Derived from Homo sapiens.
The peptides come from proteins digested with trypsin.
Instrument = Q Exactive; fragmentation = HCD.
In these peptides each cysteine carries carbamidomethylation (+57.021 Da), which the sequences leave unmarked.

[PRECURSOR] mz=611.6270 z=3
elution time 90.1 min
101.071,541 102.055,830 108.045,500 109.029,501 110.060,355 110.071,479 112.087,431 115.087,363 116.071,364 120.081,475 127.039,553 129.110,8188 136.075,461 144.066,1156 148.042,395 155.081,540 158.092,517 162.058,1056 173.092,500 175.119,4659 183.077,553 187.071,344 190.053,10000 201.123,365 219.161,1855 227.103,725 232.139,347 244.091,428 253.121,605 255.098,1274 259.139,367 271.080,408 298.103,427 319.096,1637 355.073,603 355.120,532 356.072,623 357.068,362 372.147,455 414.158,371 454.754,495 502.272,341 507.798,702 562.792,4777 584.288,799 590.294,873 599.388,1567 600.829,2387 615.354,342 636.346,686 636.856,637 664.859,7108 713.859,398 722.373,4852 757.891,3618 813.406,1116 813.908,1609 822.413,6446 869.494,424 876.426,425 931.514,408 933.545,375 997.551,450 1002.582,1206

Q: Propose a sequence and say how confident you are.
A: [Acetyl]-M[Oxidation]EADGAGEQMRPLLTR
Probability: 99%

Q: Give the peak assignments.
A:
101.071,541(immonium Q) 102.055,830(immonium E) 108.045,500(unknown) 109.029,501(unknown) 110.060,355(unknown) 110.071,479(unknown) 112.087,431(immonium R-NH3) 115.087,363(unknown) 116.071,364(unknown) 120.081,475(unknown) 127.039,553(unknown) 129.110,8188(unknown) 136.075,461(unknown) 144.066,1156(unknown) 148.042,395(unknown) 155.081,540(unknown) 158.092,517(y1-NH3) 162.058,1056(a1) 173.092,500(unknown) 175.119,4659(y1) 183.077,553(unknown) 187.071,344(internal AD) 190.053,10000(b1) 201.123,365(unknown) 219.161,1855(unknown) 227.103,725(unknown) 232.139,347(unknown) 244.091,428(internal ADG) 253.121,605(unknown) 255.098,1274(b2-CH4SO) 259.139,367(y2-NH3) 271.080,408(unknown) 298.103,427(unknown) 319.096,1637(b2) 355.073,603(unknown) 355.120,532(unknown) 356.072,623(unknown) 357.068,362(unknown) 372.147,455(unknown) 414.158,371(unknown) 454.754,495(unknown) 502.272,341(unknown) 507.798,702(y8 2+) 562.792,4777(unknown) 584.288,799(unknown) 590.294,873(precursor-CH4SO 3+) 599.388,1567(y5) 600.829,2387(y10 2+) 615.354,342(unknown) 636.346,686(y11 2+) 636.856,637(unknown) 664.859,7108(y12 2+) 713.859,398(y13-NH3 2+) 722.373,4852(y13 2+) 757.891,3618(y14 2+) 813.406,1116(y15-H2O 2+) 813.908,1609(y15-H2O 2+ isotope) 822.413,6446(y15 2+) 869.494,424(unknown) 876.426,425(unknown) 931.514,408(unknown) 933.545,375(unknown) 997.551,450(unknown) 1002.582,1206(unknown)

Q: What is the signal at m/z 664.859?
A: Assignment for m/z 664.859: y12 2+, i.e. the last 12 residues (GAGEQMRPLLTR), charge 2+.

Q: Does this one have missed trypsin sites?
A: None were missed.

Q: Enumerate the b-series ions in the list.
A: b1 and b2.

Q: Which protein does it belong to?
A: Isoform 6 of Sodium bicarbonate cotransporter 3 (SLC4A7, Q9Y6M7-6), residues 1 to 16; it is shared, with other genes numbering 1.